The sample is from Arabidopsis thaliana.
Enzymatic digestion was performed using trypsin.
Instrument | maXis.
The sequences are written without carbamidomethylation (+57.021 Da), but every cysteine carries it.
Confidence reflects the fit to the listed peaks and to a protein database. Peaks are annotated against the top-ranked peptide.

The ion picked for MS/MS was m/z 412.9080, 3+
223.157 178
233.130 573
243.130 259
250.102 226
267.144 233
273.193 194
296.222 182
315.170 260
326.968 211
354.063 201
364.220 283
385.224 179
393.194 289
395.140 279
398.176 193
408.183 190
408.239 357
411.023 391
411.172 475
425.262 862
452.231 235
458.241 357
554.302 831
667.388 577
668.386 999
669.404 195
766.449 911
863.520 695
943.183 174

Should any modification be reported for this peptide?
None to report.

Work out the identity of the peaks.
425.26 -> y3; 554.30 -> y4; 667.39 -> y5; 766.45 -> y6; 863.52 -> y7; 408.24 -> y3-NH3; 233.13 -> a2

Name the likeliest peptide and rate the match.
- PYLPVLEHLR	0.99

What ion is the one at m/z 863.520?
What appears at m/z 863.520 is y7, namely the last 7 residues (PVLEHLR), charge 1+.